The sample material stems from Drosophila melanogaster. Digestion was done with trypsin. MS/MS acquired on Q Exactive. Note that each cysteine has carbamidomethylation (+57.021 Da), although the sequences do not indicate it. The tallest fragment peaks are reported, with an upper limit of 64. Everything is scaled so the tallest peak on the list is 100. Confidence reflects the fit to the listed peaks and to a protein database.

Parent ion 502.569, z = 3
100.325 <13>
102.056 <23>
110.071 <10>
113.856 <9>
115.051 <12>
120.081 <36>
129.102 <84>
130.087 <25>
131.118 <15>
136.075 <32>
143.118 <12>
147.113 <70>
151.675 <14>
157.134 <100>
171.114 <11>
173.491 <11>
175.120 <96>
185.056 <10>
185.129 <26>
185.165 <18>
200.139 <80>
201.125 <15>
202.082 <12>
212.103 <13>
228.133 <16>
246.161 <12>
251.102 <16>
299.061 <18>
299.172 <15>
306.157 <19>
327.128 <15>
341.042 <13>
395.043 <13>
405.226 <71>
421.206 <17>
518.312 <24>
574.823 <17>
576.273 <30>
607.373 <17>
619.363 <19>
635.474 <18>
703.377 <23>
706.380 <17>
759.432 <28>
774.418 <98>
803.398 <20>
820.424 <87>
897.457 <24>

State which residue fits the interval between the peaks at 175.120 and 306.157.
The gap equals 131.037 and corresponds to methionine (M), which has a residue mass of 131.040.

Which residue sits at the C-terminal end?
Arginine, i.e. R.

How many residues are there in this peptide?
It contains 13 residues.

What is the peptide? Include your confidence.
SNPNDTEETIVMR
Estimated confidence: confident
Other candidates: none

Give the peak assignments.
immonium E 102.056; y1 175.120; b2-NH3 185.056; b2 202.082; y2 306.157; y3 405.226; y4 518.312; y5 619.363

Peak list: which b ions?
b2.

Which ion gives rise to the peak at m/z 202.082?
You are looking at b2 at m/z 202.082, which corresponds to the first 2 residues (SN), charge 1+.

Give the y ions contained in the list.
y1, y2, y3, y4 and y5.